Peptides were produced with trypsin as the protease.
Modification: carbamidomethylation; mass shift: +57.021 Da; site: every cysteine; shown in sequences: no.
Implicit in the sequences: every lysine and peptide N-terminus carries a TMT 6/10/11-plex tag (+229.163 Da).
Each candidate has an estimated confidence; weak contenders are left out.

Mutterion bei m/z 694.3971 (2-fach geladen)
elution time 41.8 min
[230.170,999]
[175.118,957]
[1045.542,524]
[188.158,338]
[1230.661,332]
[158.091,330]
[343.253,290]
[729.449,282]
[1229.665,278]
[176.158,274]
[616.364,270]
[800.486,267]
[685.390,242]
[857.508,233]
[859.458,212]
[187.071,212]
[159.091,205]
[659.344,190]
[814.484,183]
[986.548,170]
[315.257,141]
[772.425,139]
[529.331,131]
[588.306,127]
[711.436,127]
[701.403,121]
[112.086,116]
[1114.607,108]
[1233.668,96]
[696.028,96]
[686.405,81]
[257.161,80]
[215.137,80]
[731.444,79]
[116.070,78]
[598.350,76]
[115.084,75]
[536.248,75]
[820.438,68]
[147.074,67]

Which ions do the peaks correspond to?
175.118 -> y1+ +R, 588.306 -> y5+, 659.344 -> y6+ +A, 772.425 -> y7+ +L, 859.458 -> y8+ +S, 1045.542 -> y9+ +W, 343.253 -> b1+ +L, 529.331 -> b2+ +W, 616.364 -> b3+ +S, 729.449 -> b4+ +L, 800.486 -> b5+ +A, 857.508 -> b6+ +G, 986.548 -> b7+ +E, 1114.607 -> b8+ +Q, 158.091 -> y1-NH3+, 257.161 -> y2-NH3+, 598.350 -> b3-H2O+, 711.436 -> b4-H2O+, 315.257 -> a1+, 685.390 -> precursor-H2O++, 187.071 -> GE internal, 112.086 -> Imm-R-NH3, 159.091 -> Imm-W, 230.170 -> cleaved tag

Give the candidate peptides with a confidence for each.
LWSLAGEQVR - near certain, 99%

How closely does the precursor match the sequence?
m/z calculated: 694.3984. Resulting error: -1.9 ppm.

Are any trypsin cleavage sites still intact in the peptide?
No site was missed.

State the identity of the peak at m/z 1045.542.
What appears at m/z 1045.542 is y9+, namely the last 9 residues (WSLAGEQVR), charge 1+.

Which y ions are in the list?
y1, y5, y6, y7, y8 and y9.